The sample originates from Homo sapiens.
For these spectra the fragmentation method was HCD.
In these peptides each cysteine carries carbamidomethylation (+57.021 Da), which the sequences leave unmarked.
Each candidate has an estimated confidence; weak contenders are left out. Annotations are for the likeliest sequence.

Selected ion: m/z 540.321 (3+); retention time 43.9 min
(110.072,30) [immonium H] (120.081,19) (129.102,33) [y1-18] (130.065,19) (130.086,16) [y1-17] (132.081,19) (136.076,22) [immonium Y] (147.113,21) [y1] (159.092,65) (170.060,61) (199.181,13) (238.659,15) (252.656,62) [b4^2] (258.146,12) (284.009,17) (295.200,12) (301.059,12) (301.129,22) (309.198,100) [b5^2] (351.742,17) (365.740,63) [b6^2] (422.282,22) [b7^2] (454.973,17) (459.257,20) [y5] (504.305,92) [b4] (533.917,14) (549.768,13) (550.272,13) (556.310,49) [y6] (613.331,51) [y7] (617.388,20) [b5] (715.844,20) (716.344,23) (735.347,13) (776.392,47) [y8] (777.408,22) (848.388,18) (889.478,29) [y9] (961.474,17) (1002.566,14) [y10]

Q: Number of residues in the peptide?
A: Residue count: 15.

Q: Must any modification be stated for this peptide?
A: No, nothing to report.

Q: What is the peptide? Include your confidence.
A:
- RLPHLLLYGPPGTGK, very strong, 99%

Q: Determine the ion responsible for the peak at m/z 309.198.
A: The peak at m/z 309.198 is b5^2: the first 5 residues (RLPHL), charge 2+.

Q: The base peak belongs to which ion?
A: It is b5^2 at m/z 309.198: the first 5 residues (RLPHL), charge 2+.

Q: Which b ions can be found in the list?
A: b4, b5, b6 and b7.

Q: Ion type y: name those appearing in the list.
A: y1, y5, y6, y7, y8, y9 and y10.